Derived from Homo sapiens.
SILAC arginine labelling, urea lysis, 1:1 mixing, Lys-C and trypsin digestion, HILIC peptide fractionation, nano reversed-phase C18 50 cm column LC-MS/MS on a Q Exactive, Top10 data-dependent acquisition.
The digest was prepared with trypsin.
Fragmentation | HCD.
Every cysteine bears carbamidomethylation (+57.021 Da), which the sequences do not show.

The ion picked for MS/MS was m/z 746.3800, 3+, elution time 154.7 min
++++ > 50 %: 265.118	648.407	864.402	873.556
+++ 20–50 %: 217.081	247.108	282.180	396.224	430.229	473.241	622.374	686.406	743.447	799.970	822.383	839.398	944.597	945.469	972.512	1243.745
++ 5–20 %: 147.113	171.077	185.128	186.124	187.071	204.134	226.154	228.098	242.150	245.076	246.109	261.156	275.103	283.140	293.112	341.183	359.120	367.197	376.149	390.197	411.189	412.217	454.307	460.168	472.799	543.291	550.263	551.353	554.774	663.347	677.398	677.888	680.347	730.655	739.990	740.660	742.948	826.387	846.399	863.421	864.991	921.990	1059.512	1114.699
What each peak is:
147.113 → y1
185.128 → internal LA
187.071 → internal EG
217.081 → internal TD
226.154 → internal PK
242.150 → internal IQ
245.076 → internal DE
265.118 → a2
275.103 → b2-H2O
282.180 → internal LAP
293.112 → b2
359.120 → internal DEN
376.149 → b3-H2O
454.307 → y4
460.168 → internal TDEN
472.799 → y9++
551.353 → y5
622.374 → y12++
648.407 → y6
677.398 → y13-H2O++
677.888 → y13-NH3++
686.406 → y13++
742.948 → y14++
743.447 → y14++ 13C
799.970 → y15++
873.556 → y8
921.990 → y17++
944.597 → y9
972.512 → y18++
1114.699 → y11
1243.745 → y12
Putative peptide: EYTDENIQEGLAPKPPPPIK as its M+1 isotope
Match confidence: tentative, 50%
Close rivals: EYTDEN(deam)IQEGLAPKPPPPIK - doubtful, 35%
The extra dalton could be deamidation or an isotope peak.
Protein match: Mediator of RNA polymerase II transcription subunit 7 (MED7, O43513)
Observed mass: 2236.118 Da (M+1 peak)